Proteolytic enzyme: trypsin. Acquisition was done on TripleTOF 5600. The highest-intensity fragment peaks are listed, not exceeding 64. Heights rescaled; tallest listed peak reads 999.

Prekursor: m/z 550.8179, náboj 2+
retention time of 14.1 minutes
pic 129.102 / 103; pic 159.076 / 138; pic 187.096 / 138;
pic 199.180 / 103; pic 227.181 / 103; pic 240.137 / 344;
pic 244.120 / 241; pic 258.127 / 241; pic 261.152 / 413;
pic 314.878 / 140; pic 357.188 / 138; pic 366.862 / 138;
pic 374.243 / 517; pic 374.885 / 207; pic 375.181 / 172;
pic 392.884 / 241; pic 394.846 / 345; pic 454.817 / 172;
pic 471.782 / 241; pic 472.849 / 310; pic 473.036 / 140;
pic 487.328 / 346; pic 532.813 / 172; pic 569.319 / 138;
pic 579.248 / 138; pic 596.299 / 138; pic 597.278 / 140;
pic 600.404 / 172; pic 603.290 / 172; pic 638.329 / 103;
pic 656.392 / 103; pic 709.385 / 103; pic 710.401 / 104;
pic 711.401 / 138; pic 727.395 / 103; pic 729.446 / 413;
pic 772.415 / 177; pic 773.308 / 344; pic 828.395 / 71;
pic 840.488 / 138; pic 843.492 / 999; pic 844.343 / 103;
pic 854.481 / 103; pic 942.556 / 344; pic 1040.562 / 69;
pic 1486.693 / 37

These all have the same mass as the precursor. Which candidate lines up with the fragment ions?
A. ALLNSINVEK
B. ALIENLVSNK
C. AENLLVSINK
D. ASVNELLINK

Chosen: D (ASVNELLINK). Matched b and y fragment ions: 0 for A, 2 for B, 4 for C and 10 for D.

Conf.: 0.99
What each peak is: 843.49 (y7), 374.24 (y3), 261.15 (y2), 729.45 (y6), 240.14 (b3-H2O), 942.56 (y8), 471.78 (y8 2+), 600.40 (y5), 597.28 (b6-NH3), 159.08 (b2), 596.30 (b6-H2O), 840.49 (b8), 129.10 (y1-H2O), 709.39 (b7-H2O), 727.40 (b7)